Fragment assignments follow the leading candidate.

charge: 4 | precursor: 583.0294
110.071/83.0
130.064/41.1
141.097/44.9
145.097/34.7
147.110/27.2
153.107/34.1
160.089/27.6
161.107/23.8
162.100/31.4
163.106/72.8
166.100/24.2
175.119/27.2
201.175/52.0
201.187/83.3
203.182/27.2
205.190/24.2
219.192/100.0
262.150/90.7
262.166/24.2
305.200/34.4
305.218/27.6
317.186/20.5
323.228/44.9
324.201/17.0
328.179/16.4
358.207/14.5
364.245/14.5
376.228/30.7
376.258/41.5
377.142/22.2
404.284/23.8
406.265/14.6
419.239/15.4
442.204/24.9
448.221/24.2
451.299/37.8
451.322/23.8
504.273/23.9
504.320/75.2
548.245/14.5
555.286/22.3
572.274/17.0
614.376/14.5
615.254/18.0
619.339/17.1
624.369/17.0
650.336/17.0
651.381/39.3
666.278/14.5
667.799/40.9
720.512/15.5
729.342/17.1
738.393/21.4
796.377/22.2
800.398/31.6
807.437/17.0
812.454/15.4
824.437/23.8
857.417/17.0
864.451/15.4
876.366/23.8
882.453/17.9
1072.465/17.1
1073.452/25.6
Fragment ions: 175.12 (y1), 262.15 (y2), 448.22 (y4), 876.37 (y8), 667.80 (y13++), 796.38 (y16++), 376.26 (b1), 504.32 (b2), 651.38 (b3), 738.39 (b4), 882.45 (b6), 1072.47 (y10-NH3), 807.44 (b5-H2O), 864.45 (b6-H2O), 305.22 (cleaved tag)
Potential peptides:
* [+304.2054]-AQFSSGLSASGRPSEDADSR (99%)
Modifications: an iTRAQ 8-plex tag on the N-terminus
Share of listed intensity explained: 26%
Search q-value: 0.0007
Neutral mass: 2328.088 Da
Stretches of unproven order: S5-G6, S8-R12, P13-D16, A17-D18

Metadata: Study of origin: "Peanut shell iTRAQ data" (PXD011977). This sample is of Arachis hypogaea origin. The sample: run type: fraction series; material: shell; extract: high-pH reversed-phase peptide fraction; itraq channels: mixed treatment conditions. Peptides were produced with trypsin as the protease. Analysis was carried out on TripleTOF 5600.